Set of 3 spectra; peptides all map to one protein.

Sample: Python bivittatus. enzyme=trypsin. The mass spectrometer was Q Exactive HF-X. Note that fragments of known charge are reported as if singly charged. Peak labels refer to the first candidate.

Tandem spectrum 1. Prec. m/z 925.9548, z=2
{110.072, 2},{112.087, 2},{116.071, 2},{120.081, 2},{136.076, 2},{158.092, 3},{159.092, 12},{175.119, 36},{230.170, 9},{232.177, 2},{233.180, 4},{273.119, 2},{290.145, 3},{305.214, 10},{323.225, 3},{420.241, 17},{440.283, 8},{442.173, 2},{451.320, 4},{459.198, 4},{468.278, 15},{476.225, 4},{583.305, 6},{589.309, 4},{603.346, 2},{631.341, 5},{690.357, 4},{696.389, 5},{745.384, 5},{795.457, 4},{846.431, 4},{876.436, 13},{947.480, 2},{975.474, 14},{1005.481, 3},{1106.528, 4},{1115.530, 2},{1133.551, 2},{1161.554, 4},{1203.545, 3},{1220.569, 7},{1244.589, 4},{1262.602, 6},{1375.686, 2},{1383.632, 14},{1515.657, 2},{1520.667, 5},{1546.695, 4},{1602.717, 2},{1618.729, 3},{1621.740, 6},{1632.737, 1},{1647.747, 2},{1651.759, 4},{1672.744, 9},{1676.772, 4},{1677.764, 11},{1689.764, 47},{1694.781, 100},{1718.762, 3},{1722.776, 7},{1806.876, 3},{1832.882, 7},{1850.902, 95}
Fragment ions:
imm. R-17 112.087
imm. Y 136.076
y1-17 158.092
imm. W 159.092
y1 175.119
y2-17 273.119
y2 290.145
cleaved tag 305.214
a1 440.283
y3-17 459.198
b1 468.278
y3 476.225
y4 589.309
a2 603.346
b2 631.341
y5 690.357
b3 745.384
b4 846.431
y6 876.436
a5 947.480
b5 975.474
y7 1005.481
y8 1106.528
a6 1133.551
b6 1161.554
y9-17 1203.545
y9 1220.569
b7-18 1244.589
b7 1262.602
b8 1375.686
y10 1383.632
p 1850.902
Candidate sequences:
- (tmtpro)-YYNTEWTLWDR [0.99]

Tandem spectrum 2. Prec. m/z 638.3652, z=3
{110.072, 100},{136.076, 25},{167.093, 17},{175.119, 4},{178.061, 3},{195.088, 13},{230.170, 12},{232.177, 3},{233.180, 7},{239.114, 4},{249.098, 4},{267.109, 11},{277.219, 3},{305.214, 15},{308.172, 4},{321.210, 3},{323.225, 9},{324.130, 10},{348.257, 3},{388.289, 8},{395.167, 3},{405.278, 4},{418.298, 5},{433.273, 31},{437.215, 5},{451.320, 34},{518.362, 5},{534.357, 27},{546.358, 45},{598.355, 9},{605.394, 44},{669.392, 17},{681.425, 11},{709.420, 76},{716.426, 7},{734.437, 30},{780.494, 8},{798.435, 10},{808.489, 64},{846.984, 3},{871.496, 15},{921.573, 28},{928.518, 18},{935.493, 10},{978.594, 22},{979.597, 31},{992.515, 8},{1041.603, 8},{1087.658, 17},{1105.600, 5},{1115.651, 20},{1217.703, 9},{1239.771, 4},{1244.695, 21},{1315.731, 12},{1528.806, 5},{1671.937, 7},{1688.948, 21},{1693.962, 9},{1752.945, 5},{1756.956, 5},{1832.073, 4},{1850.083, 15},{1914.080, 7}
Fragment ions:
imm. H 110.072
imm. Y 136.076
internal GH-28 167.093
internal GH 195.088
internal HE-28 239.114
internal HE-18 249.098
internal HE 267.109
cleaved tag 305.214
internal LGH 308.172
internal GHE 324.130
internal GHEA 395.167
a1 405.278
b1 433.273
internal LGHE 437.215
y1 451.320
a2 518.362
y2-64 534.357
b2 546.358
y2 598.355
y3-64 605.394
y3 669.392
a3 681.425
b3 709.420
y4-64 734.437
a4 780.494
y4 798.435
b4 808.489
y5-64 871.496
b5 921.573
y6-64 928.518
y5 935.493
b6 978.594
y6 992.515
y7-64 1041.603
a7 1087.658
y7 1105.600
b7 1115.651
b8 1244.695
b9 1315.731
Candidate sequences:
- (tmtpro)-QLYVLGHEAM(ox)K(tmtpro) [0.99]

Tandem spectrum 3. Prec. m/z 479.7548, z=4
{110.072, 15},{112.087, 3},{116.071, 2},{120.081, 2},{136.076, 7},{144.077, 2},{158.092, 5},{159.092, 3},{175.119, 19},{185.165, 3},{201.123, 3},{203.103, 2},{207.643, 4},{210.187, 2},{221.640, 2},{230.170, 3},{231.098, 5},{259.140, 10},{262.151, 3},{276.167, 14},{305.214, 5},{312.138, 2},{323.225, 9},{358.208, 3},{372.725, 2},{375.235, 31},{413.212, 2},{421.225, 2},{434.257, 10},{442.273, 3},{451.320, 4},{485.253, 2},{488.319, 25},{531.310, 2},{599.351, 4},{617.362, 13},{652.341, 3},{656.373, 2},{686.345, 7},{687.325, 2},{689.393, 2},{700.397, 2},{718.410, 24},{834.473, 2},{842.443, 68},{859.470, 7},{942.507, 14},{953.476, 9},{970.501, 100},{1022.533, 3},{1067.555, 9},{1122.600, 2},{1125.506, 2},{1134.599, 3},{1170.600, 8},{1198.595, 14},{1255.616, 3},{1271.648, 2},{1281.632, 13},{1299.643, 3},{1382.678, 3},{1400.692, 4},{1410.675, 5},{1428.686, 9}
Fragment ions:
imm. H 110.072
imm. R-17 112.087
y1-17 158.092
y1 175.119
internal VT 201.123
internal TE-28 203.103
internal TE 231.098
y2-17 259.140
y2 276.167
cleaved tag 305.214
y3-17 358.208
y3 375.235
b4-17^2+ 413.212
b1 434.257
y4 488.319
y5-18 599.351
y5 617.362
y6-18 700.397
y6 718.410
b4 842.443
a5 942.507
b5-17 953.476
b5 970.501
b6 1067.555
a7 1170.600
b7 1198.595
a8 1271.648
b8-18 1281.632
b8 1299.643
a9 1400.692
b9-18 1410.675
b9 1428.686
Candidate sequences:
- (tmtpro)-ERHDQPMTEIVTR [0.99]

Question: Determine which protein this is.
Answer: E1 ubiquitin-activating enzyme (UBA1, A0A9F5IFX0).

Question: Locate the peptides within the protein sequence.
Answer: QLYVLGHEAMK (58-68), YYNTEWTLWDR (948-958), ERHDQPMTEIVTR (1010-1022).

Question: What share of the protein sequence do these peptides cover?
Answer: covered=35; length=1059 residues; coverage=3%